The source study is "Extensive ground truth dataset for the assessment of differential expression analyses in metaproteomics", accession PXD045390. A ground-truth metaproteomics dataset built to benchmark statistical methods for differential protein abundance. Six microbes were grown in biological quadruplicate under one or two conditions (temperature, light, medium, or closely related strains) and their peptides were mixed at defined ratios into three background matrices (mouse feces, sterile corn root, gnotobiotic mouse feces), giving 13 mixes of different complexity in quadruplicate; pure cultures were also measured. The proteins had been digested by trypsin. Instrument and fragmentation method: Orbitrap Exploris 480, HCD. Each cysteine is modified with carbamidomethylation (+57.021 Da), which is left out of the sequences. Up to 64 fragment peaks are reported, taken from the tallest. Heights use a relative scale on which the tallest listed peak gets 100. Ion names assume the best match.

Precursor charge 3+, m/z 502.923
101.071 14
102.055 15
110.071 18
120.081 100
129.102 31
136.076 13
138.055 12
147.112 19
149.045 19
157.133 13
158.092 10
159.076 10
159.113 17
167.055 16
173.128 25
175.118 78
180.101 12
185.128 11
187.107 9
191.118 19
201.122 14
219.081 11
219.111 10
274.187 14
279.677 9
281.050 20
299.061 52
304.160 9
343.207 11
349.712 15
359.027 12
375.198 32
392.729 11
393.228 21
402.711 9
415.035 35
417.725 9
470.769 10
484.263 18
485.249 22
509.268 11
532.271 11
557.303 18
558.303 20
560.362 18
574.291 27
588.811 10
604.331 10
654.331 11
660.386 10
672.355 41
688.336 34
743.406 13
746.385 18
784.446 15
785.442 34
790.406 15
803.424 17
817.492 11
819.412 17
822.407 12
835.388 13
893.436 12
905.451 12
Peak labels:
ion	m/z
y1	175.118
y2	304.160
y3	375.198
y5	574.291
y6	688.336
b6	672.355
y1-NH3	158.092
y4-H2O	485.249
imm(Q)	101.071
imm(E)	102.055
imm(F)	120.081
Best candidate: KEIETAFNAQAER (0.99)
Chemical formula: C64H103N19O23
Calculated mass: 1505.7474 Da
Intensity explained: 31%
Bonds covered: 6 of 12
Residues whose order the peaks leave open: K1-A6, A9-Q10